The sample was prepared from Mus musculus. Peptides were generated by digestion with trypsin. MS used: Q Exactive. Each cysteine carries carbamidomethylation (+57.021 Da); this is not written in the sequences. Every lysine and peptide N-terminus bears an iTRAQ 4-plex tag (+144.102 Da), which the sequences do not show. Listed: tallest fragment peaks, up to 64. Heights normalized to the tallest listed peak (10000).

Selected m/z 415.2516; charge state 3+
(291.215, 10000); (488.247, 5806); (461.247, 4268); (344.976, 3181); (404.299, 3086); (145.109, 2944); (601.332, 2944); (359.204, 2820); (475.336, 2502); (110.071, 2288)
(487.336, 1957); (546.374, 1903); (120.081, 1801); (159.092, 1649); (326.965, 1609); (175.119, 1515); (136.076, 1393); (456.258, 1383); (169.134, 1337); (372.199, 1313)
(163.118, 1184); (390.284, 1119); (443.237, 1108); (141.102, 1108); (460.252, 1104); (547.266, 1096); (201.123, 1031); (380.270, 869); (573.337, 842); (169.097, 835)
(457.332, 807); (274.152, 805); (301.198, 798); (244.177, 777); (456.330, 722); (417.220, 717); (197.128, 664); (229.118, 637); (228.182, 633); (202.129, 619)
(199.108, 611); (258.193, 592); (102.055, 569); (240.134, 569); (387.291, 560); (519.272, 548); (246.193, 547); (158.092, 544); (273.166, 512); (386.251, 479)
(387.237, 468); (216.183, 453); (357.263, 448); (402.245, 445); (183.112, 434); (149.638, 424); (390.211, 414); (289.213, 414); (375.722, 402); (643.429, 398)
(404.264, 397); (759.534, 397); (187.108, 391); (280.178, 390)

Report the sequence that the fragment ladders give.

The 3+ precursor at m/z 415.2516 corresponds to a neutral mass of 1242.733 Da.

Here is the y series, read from the C-terminus and starting from water plus a proton (19.018):
y1 291.215: +272.197 = K(+144.10)
y2 404.299: +113.084 = L/I
y3 475.336: +71.037 = A
y4 546.374: +71.038 = A
y5 643.429: +97.055 = P
What remains between the final y ion and the whole peptide (MH+)? 600.31 = an unassigned stretch

With a proton (1.007) as the starting point, the b ladder from the N-terminus reads:
b1 244.177: +243.170 = V with the terminal +144.10
b2 359.204: +115.027 = D
b3 488.247: +129.043 = E
b4 601.332: +113.085 = L/I

Peptide match VDELPAALK; calc. mass 1242.743 Da. The steps do not tell L from I, so the letters chosen there are not shown by the ladders.

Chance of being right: 0.90
Labelled peaks: {"imm. E": 102.055, "whole tag": 145.109, "a(1)": 216.183, "int. PAA": 240.134, "b(1)": 244.177, "y(1)": 291.215, "b(2)": 359.204, "y(2)": 404.299, "a(3)": 460.252, "y(3)": 475.336, "b(3)": 488.247, "y(4)": 546.374, "a(4)": 573.337, "b(4)": 601.332, "y(5)": 643.429}